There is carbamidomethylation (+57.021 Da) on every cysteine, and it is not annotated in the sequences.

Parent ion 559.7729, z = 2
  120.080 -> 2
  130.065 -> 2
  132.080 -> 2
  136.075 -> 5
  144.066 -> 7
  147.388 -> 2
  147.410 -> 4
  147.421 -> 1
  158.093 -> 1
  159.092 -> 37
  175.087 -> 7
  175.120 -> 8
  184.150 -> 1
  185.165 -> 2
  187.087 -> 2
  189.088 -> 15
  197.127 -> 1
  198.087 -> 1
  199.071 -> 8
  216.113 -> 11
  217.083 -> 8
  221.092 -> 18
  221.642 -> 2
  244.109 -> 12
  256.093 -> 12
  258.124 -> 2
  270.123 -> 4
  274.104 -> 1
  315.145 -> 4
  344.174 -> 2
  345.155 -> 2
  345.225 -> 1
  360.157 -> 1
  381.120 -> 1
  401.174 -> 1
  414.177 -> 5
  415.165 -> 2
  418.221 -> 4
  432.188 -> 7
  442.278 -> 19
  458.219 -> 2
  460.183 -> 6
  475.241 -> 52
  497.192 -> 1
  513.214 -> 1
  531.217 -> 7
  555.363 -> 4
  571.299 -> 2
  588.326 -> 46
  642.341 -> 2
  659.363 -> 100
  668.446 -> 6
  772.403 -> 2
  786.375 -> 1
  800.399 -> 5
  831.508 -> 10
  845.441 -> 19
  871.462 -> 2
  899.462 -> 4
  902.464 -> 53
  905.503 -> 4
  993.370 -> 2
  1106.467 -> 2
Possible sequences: {"DTGWALGGWR": "99%"}
PTMs: none
Monoisotopic mass: 1117.5305 Da
Precursor error: +0.7 ppm
Matched intensity: 75%
Bonds covered: 7 of 9
Protein: Uncharacterized protein LOC113506598 (LOC113506598, A0A7E5WYH3)
Protein's organism: Trichoplusia ni
Annotation: 175.120 y1 | 418.221 y3 | 475.241 y4 | 588.326 y5 | 659.363 y6 | 845.441 y7 | 902.464 y8 | 217.083 b2 | 274.104 b3 | 460.183 b4 | 531.217 b5 | 158.093 y1-NH3 | 344.174 y2-NH3 | 458.219 y4-NH3 | 571.299 y5-NH3 | 642.341 y6-NH3 | 199.071 b2-H2O | 256.093 b3-H2O | 513.214 b5-H2O | 189.088 a2 | 432.188 a4 | 216.113 int GW-CO | 244.109 int GW | 258.124 int WA | 315.145 int GWA | 345.155 int TGW | 159.092 immonium W

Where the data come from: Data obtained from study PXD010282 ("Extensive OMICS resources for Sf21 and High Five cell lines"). Species in the dataset: Spodoptera frugiperda and Trichoplusia ni. The sample: strain: High Five; material: cells; extract: tryptic peptides, high pH reversed-phase prefractionated; method: MaxQuant Andromeda peak list, HCD FTMS. enzyme=trypsin. Fragment peaks have been charge-reduced to 1+ wherever their charge could be determined.